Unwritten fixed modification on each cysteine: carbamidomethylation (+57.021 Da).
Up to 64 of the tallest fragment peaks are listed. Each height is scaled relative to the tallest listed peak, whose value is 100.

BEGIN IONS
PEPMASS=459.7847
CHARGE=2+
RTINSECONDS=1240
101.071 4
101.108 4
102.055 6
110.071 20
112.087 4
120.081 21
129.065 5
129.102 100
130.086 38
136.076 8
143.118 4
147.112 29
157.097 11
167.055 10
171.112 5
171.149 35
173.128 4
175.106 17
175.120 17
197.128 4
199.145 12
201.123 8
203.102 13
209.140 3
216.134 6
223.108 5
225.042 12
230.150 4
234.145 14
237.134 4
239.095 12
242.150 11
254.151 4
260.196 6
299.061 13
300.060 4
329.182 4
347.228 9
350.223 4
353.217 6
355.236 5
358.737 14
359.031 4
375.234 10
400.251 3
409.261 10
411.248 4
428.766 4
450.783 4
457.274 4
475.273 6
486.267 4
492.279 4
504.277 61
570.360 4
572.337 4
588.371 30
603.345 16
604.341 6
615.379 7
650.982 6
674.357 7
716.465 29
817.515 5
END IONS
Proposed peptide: TTKLQLSK
Reliability: very strong
Modifications: none | Calculated mass: 917.5546 Da | Mass error: +0.3 ppm | Share of listed intensity explained: 47% | Cleavages seen: 6 of 7 | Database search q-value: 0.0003 | Protein: DnaJ homolog subfamily A member 2 (DNAJA2, O60884) | Location: 132-139 | Organism: Homo sapiens | Residues the ladder does not order: L4-Q5
Annotation: 147.11 is y1, 234.15 is y2, 347.23 is y3, 588.37 is y5, 716.47 is y6, 358.74 is y6^2+, 817.52 is y7, 409.26 is y7^2+, 203.10 is b2, 572.34 is b5, 129.10 is y1-18, 130.09 is y1-17, 216.13 is y2-18, 457.27 is y4-18, 570.36 is y5-18, 350.22 is y6-17^2+, 400.25 is y7-18^2+, 175.11 is a2, 450.78 is precursor-18^2+, 329.18 is internal QLS, 355.24 is internal LQL, 101.07 is imm(Q), 101.11 is imm(K)

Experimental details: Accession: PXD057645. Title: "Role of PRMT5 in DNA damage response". Biological source: Homo sapiens. The protease used was trypsin. Instrument: Orbitrap Exploris 240; fragmentation: HCD.